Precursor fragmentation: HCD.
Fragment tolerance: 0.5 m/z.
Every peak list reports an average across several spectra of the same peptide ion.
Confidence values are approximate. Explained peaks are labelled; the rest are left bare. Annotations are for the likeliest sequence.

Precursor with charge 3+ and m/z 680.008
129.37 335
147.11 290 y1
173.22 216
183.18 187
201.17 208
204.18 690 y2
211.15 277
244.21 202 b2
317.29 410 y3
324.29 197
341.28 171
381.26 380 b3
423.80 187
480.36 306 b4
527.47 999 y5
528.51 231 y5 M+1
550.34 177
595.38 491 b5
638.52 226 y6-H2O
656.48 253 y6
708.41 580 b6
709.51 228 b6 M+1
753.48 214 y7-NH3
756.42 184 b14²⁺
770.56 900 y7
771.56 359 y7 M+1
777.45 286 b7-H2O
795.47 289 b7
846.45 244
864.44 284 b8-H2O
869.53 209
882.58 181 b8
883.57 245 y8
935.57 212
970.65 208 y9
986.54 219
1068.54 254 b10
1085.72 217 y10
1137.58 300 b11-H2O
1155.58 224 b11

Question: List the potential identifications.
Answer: NEHVDISSADSLNEPLLGK
Confidence: 99%

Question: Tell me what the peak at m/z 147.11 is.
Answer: Peak at m/z 147.11, assigned y1: the last residue (K), charge 1+.

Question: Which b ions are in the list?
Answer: b2, b3, b4, b5, b6, b7, b8, b10, b11 and b14.

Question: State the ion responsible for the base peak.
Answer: The signal at m/z 527.47 corresponds to y5, namely the last 5 residues (PLLGK), charge 1+.